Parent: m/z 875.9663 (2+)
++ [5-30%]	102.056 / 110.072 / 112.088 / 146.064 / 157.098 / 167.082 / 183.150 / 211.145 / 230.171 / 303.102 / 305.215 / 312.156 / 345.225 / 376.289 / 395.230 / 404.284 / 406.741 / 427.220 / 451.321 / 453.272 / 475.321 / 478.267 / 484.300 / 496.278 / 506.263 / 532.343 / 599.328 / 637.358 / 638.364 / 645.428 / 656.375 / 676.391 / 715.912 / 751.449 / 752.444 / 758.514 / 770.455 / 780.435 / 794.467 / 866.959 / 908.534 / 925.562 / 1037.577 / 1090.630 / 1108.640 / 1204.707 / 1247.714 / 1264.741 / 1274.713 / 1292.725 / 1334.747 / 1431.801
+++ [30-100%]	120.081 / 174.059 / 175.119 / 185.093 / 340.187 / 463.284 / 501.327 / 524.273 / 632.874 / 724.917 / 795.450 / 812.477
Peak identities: 175.12 [y1], 501.33 [y4], 812.48 [y7], 406.74 [y7(2+)], 925.56 [y8], 463.28 [y8(2+)], 1264.74 [y11], 632.87 [y11(2+)], 676.39 [y12(2+)], 724.92 [y13(2+)], 174.06 [b1], 303.10 [b2], 484.30 [y4-NH3], 599.33 [y5-NH3], 794.47 [y7-H2O], 795.45 [y7-NH3], 908.53 [y8-NH3], 1037.58 [y9-NH3], 1247.71 [y11-NH3], 1334.75 [y12-NH3], 1431.80 [y13-NH3], 715.91 [y13-H2O(2+)], 780.44 [y14-H2O(2+)], 146.06 [a1], 866.96 [precursor-H2O(2+)], 157.10 [internal PS-CO], 167.08 [internal PS-H2O], 183.15 [internal PL-CO], 185.09 [internal PS], 211.15 [internal PL], 312.16 [internal PVD], 340.19 [internal PLE], 395.23 [internal PSPL], 427.22 [internal SPLE], 453.27 [internal PLEL], 524.27 [internal PSPLE], 637.36 [internal PSPLEL], 638.36 [internal PVDAVR], 102.06 [imm. E], 112.09 [imm. R-NH3]
Putative peptide: [Acetyl]-MEPSPLELPVDAVRR - firm, 99%
Elemental formula: C76H127N21O24S; Calculated mass: 1749.9084 Da; Precursor error: +5.5 ppm; Matched intensity: 78%; Cleavages seen: 8 of 14; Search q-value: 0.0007; Organism: Mus musculus; Order not shown by the fragments: P5-E7, P9-D11, A12-R14

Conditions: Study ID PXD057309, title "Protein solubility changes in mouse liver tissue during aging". Material from Mus musculus was analysed. Liver fractions run on short gels, in-gel trypsin digestion, TMT 18-plex labelling, pooled, basic pH reverse-phase offline fractionation, nano C18 acidic LC-MS/MS (90 min) in data-dependent HCD mode. Sample details: run type: fraction series; material: liver; fraction: 22. Protease used: trypsin. MS instrument: Orbitrap Exploris 480 | fragmentation: HCD.